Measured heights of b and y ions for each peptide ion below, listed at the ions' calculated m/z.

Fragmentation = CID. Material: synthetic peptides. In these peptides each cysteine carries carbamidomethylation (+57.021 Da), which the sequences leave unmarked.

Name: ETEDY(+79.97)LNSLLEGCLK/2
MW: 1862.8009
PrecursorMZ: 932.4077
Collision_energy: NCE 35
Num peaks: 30
360.140 5 b3
416.733 4 y7 2+
420.228 8 y3
460.250 5 y8 2+
475.167 27 b4
477.249 49 y4
517.271 8 y9 2+
573.813 3 y10 2+
606.292 84 y5
695.328 9 y11 2+
718.197 13 b5
719.376 100 y6
752.841 10 y12 2+
817.363 15 y13 2+
831.281 18 b6
832.460 37 y7
867.886 18 y14 2+
919.492 69 y8
945.324 9 b7
1032.356 12 b8
1033.535 56 y9
1145.440 22 b9
1146.619 40 y10
1258.524 24 b10
1387.567 14 b11
1389.648 11 y11
1444.588 5 b12
1504.675 11 y12
1604.619 4 b13
1717.703 5 b14

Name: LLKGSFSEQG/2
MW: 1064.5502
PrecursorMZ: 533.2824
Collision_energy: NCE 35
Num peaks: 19
204.098 6 y2
227.175 7 b2
323.700 3 b6 2+
333.140 2 y3
355.270 3 b3
412.292 2 b4
420.173 7 y4
431.737 8 b8 2+
476.740 3 y9 2+
495.766 100 b9 2+
499.324 7 b5
567.241 5 y5
646.392 14 b6
654.273 8 y6
711.294 11 y7
733.424 8 b7
839.389 29 y8
862.467 21 b8
952.473 2 y9

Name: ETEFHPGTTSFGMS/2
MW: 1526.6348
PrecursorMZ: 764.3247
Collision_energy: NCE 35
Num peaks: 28
237.090 2 y2
294.112 2 y3
360.140 1 b3
441.180 7 y4
507.209 2 b4
528.212 4 y5
544.238 2 b10 2+
584.758 1 y11 2+
617.772 4 b11 2+
629.260 12 y6
644.267 14 b5
646.283 15 b12 2+
649.280 10 y12 2+
699.803 2 y13 2+
711.803 100 b13 2+
730.308 3 y7
741.320 3 b6
787.329 1 y8
798.342 1 b7
884.382 22 y9
899.389 5 b8
1000.437 6 b9
1021.441 11 y10
1087.469 9 b10
1168.509 5 y11
1234.537 16 b11
1291.559 11 b12
1297.552 4 y12

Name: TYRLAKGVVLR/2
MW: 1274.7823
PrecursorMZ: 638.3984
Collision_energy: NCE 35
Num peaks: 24
265.118 9 b2
288.203 6 y2
303.174 6 b5 2+
371.750 6 y7 2+
387.271 9 y3
421.219 32 b3
428.292 6 y8 2+
445.266 6 b8 2+
486.340 6 y4
494.801 3 b9 2+
506.343 29 y9 2+
534.303 9 b4
543.361 47 y5
551.343 15 b10 2+
587.875 26 y10 2+
605.341 18 b5
671.456 29 y6
733.436 21 b6
742.493 53 y7
790.457 6 b7
855.577 100 y8
889.525 15 b8
988.594 24 b9
1101.678 53 b10

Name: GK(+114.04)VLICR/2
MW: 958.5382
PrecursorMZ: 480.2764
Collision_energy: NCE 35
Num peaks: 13
175.119 13 y1
256.663 3 b4 2+
300.167 30 b2
335.150 43 y2
393.221 2 b6 2+
399.235 47 b3
448.234 71 y3
451.766 27 y6 2+
512.319 28 b4
561.318 82 y4
625.403 29 b5
660.386 100 y5
785.434 10 b6

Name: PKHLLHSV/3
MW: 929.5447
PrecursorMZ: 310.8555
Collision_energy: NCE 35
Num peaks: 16
118.086 8 y1
182.111 8 b3 2+
205.118 26 y2
226.155 18 b2
238.653 12 b4 2+
284.676 39 y5 2+
295.195 82 b5 2+
342.177 4 y3
353.206 7 y6 2+
363.724 100 b6 2+
407.240 79 b7 2+
417.253 30 y7 2+
455.261 11 y4
476.298 2 b4
568.345 4 y5
589.382 1 b5

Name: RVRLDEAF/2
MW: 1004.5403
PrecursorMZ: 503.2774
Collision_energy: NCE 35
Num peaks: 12
166.086 12 y1
237.123 3 y2
263.185 4 b4 2+
320.698 100 b5 2+
385.219 29 b6 2+
412.278 19 b3
420.738 58 b7 2+
425.227 3 y7 2+
481.193 7 y4
525.362 2 b4
640.389 5 b5
840.469 14 b7

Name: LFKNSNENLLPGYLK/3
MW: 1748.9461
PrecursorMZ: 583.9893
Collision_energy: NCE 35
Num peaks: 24
261.160 13 b2
289.171 22 y5 2+
345.713 9 y6 2+
389.255 4 b3
417.211 13 b7 2+
459.276 9 y8 2+
474.233 26 b8 2+
480.282 9 y4
503.298 13 b4
523.798 9 y9 2+
530.775 57 b9 2+
577.334 100 y5
681.357 9 y12 2+
690.419 87 y6
704.373 9 b6
745.404 61 y13 2+
745.886 65 b13 2+
802.428 30 b14 2+
803.503 39 y7
818.938 30 y14 2+
833.415 13 b7
917.545 13 y8
947.458 9 b8
1060.542 9 b9

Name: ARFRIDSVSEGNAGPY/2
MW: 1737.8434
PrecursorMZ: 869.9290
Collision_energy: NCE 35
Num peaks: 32
279.134 15 y2
336.155 8 y3
407.193 5 y4
473.267 8 b8 2+
516.783 5 b9 2+
521.235 3 y5
531.315 8 b4
578.257 8 y6
581.304 20 b10 2+
609.815 7 b11 2+
644.399 7 b5
666.836 30 b12 2+
682.826 2 y13 2+
702.355 12 b13 2+
707.299 8 y7
730.866 15 b14 2+
756.360 4 y14 2+
759.426 100 b6
779.392 55 b15 2+
794.332 13 y8
834.410 5 y15 2+
846.458 11 b7
893.400 2 y9
945.526 9 b8
980.432 22 y10
1032.558 5 b9
1161.601 16 b10
1208.543 2 y12
1218.623 3 b11
1364.644 3 y13
1460.724 3 b14
1511.713 6 y14

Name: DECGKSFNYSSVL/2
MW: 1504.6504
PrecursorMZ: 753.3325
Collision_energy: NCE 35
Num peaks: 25
231.170 5 y2
245.077 1 b2
318.202 3 y3
405.234 18 y4
462.129 4 b4
551.282 15 y10 2+
568.298 11 y5
590.224 37 b5
594.735 14 b10 2+
631.298 23 y11 2+
638.251 27 b11 2+
677.256 11 b6
682.341 14 y6
687.785 100 b12 2+
695.819 11 y12 2+
824.324 15 b7
829.409 4 y7
916.441 8 y8
938.367 21 b8
1044.536 3 y9
1101.431 53 b9
1188.463 19 b10
1261.588 3 y11
1275.495 27 b11
1374.563 3 b12

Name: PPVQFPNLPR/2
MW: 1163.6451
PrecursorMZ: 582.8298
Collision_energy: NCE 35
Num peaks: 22
175.119 3 y1
195.113 3 b2
272.172 16 y2
294.181 15 b3
298.679 4 y5 2+
372.214 3 y6 2+
385.256 6 y3
422.240 23 b4
436.243 7 y7 2+
485.777 4 y8 2+
499.299 7 y4
534.303 63 y9 2+
569.308 25 b5
596.352 100 y5
666.361 4 b6
743.420 91 y6
780.404 19 b7
871.478 83 y7
893.488 20 b8
970.547 29 y8
990.541 3 b9
1067.600 29 y9

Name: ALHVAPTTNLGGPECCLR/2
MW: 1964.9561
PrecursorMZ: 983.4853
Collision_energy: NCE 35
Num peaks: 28
322.187 12 b3
421.256 18 b4
448.234 2 y3
492.293 34 b5
608.264 5 y4
737.307 3 y5
773.361 5 y14 2+
791.441 2 b8
822.895 2 y15 2+
834.360 7 y6
891.381 56 y7
905.484 6 b9
947.967 2 y17 2+
948.403 21 y8
1018.568 11 b10
1061.487 6 y9
1075.589 6 b11
1132.611 3 b12
1175.530 6 y10
1229.664 1 b13
1276.577 5 y11
1358.706 3 b14
1377.625 2 y12
1474.678 100 y13
1518.737 1 b15
1545.715 44 y14
1644.783 8 y15
1791.852 3 b17